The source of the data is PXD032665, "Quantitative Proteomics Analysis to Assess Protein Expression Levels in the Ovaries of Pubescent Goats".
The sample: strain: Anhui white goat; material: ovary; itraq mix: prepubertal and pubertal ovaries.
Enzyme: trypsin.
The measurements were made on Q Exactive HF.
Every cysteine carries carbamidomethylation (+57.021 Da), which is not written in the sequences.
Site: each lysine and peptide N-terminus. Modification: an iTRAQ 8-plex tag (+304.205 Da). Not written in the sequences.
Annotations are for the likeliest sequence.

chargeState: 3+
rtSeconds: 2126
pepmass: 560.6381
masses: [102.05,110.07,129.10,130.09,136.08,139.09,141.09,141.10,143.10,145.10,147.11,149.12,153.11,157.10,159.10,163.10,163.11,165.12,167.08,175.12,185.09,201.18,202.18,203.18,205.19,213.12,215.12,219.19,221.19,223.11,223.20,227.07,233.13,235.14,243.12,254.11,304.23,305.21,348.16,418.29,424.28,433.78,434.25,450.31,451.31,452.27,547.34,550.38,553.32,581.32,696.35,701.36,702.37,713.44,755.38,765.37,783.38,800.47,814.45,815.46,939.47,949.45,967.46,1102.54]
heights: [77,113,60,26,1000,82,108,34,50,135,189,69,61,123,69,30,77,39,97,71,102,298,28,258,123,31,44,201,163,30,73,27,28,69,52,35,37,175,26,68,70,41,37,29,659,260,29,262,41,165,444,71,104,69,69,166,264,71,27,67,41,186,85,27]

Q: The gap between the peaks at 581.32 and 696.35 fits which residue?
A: gap=115.03; residue=aspartate (D); residue mass=115.03

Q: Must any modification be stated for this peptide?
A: None.

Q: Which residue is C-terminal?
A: It is lysine (K).

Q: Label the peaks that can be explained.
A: 102.05: Imm-E, 136.08: Imm-Y, 157.10: internal-SP-CO, 167.08: internal-SP-H2O, 185.09: internal-SP, 305.21: tag ion, 424.28: a1, 451.31: y1, 550.38: y2, 553.32: a2, 581.32: b2, 696.35: b3, 713.44: y3, 755.38: a4, 765.37: b4-H2O, 783.38: b4, 800.47: y4, 939.47: a6, 949.45: b6-H2O, 967.46: b6

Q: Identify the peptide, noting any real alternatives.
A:
#1 FEDSPSYVK (0.99)